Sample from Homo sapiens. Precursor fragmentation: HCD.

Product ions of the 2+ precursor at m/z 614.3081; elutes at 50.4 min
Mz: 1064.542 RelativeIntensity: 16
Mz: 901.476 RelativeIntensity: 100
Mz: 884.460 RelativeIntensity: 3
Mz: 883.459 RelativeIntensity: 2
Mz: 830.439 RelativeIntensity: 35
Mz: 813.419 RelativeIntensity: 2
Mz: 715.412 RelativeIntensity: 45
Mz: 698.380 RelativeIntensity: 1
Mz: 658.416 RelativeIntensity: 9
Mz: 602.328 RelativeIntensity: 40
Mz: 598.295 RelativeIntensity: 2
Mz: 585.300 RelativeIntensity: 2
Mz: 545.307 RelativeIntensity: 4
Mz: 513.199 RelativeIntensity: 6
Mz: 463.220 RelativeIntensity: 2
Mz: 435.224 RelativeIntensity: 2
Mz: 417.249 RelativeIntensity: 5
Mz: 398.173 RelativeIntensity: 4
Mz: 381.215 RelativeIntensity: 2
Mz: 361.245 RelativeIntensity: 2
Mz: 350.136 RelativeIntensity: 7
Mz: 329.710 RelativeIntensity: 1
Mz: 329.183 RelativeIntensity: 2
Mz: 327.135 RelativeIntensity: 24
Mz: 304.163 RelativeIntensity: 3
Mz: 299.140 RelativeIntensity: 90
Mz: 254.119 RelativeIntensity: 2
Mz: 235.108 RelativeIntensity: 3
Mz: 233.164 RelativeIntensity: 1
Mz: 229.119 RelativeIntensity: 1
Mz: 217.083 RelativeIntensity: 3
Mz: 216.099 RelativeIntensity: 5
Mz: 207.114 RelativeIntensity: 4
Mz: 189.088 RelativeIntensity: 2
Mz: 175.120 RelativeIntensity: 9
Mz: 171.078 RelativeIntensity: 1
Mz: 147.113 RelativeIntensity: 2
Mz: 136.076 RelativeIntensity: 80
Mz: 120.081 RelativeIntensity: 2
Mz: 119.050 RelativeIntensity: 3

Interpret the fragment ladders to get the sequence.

A precursor at m/z 614.3081 with charge 2+ means a neutral mass of 1226.602 Da.

y series (read from the C-terminus; start 19.018, water plus a proton):
y1 175.120: +156.102 = R
y2 304.163: +129.043 = E
y3 417.249: +113.086 = L/I
y4 545.307: +128.058 = Q
y5 602.328: +57.021 = G
y6 715.412: +113.084 = L/I
y7 830.439: +115.027 = D
y8 901.476: +71.037 = A
y9 1064.542: +163.066 = Y
Step from the last y ion to MH+: 163.07 = Y

b series, N-terminal end first, starting from the mass of a proton (1.007):
b2 327.135: +326.128 = a mass that would fit Y + Y
b3 398.173: +71.038 = A
b4 513.199: +115.026 = D

The matched peptide is YYADLGQLER, calculated mass 1226.593 Da. The steps do not tell L from I, so the letters chosen there are not shown by the ladders.

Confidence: secure
Annotated peaks:
  175.120 y1+
  304.163 y2+
  417.249 y3+
  545.307 y4+
  602.328 y5+
  715.412 y6+
  830.439 y7+
  901.476 y8+
  1064.542 y9+
  327.135 b2+
  398.173 b3+
  513.199 b4+
  585.300 y5-NH3+
  698.380 y6-NH3+
  813.419 y7-NH3+
  883.459 y8-H2O+
  299.140 a2+
  207.114 int YA-CO
  229.119 int DL
  235.108 int YA
  350.136 int YAD
  463.220 int YADL
  136.076 Imm-Y